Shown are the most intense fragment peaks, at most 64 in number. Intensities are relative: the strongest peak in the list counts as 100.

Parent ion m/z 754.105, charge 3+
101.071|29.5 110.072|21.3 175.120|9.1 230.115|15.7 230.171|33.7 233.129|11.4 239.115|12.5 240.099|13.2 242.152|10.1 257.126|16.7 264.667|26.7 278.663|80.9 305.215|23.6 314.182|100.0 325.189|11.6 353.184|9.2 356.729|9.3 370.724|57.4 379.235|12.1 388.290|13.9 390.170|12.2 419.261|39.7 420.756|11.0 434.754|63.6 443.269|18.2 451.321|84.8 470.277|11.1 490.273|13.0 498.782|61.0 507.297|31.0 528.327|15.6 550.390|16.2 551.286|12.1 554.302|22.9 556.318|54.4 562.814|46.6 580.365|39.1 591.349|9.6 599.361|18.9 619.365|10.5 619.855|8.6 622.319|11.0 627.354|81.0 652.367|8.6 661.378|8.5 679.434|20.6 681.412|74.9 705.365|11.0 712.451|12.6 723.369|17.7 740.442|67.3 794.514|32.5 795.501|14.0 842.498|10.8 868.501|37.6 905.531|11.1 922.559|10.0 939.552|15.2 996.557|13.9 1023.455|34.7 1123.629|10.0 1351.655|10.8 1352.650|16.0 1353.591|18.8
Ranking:
#1 (tmtpro)-NHALQQQLTQLTEK(tmtpro) | 0.99
Modified residues: a TMTpro tag on the N-terminus and a TMTpro tag on K14 | Molecular formula: C86[13C]14H168N24[15N]4O30 | Calculated monoisotopic mass: 2259.2832 Da | Bonds covered: 11 of 13 | Protein: Early endosome antigen 1 (Eea1, Q8BL66) | Residues: 570-583 | Residues whose order the peaks leave open: L8-T9, Q10-L11
Fragment matches: b3(2+) at 314.182; y1 at 451.321; b3 at 627.354; b2(2+) at 278.663; y3 at 681.412; b4 at 740.442; b5(2+) at 434.754; b6(2+) at 498.782; b4(2+) at 370.724; b2 at 556.318; b7(2+) at 562.814; b1 at 419.261; y2 at 580.365; b5 at 868.501; imm. Q at 101.071; intact tag at 305.215; b7-NH3(2+) at 554.302; imm. H at 110.072; a3 at 599.361; int(QQ) at 257.126; int(TQ) at 230.115; a2 at 528.327; b6 at 996.557; b6-NH3(2+) at 490.273; y5-NH3 at 905.531; int(LQ) at 242.152; y5 at 922.559

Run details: Sample source (organism): Mus musculus. Experimental condition: material: medial prefrontal cortex. The enzyme used for digestion was trypsin. Spectra were acquired on Orbitrap Fusion Lumos.